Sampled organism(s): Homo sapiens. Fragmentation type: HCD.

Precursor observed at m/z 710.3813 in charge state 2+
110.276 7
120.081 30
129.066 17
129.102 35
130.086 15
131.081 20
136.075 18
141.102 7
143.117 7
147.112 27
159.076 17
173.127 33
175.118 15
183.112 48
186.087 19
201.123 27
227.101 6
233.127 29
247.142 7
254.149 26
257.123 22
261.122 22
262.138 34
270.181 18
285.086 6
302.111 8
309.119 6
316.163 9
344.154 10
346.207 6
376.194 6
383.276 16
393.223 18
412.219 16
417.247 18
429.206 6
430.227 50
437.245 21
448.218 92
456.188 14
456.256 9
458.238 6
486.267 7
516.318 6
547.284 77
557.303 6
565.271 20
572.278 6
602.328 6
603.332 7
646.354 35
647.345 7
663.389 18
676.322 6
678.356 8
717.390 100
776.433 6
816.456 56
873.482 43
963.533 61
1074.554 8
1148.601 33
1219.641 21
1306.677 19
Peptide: ISAGQFVAVVWDK
Match confidence: 99%
Other possibilities: none
Chemical formula: C67H102N16O18 | Calculated mass: 1418.7558 Da | Mass error: -5.5 ppm | Intensity explained: 71% | Bonds covered: 11 of 12 | Protein match: Anamorsin (CIAPIN1, Q6FI81) | Organism: Homo sapiens
Identified fragments: 120.081 = Imm-F | 129.066 = AG internal | 129.102 = y1-H2O | 130.086 = y1-NH3 | 131.081 = SA-CO internal | 147.112 = y1 | 159.076 = SA internal | 173.127 = a2 | 183.112 = b2-H2O | 186.087 = GQ internal | 201.123 = b2 | 247.142 = FV internal | 254.149 = b3-H2O | 257.123 = AGQ internal | 262.138 = y2 | 270.181 = VAV internal | 302.111 = WD internal | 344.154 = SAGQ internal | 417.247 = FVAV internal | 448.218 = y3 | 456.256 = AVVW internal | 547.284 = y4 | 646.354 = y5 | 717.390 = y6 | 816.456 = y7 | 873.482 = b9 | 963.533 = y8 | 1074.554 = y9-NH3 | 1148.601 = y10 | 1219.641 = y11 | 1306.677 = y12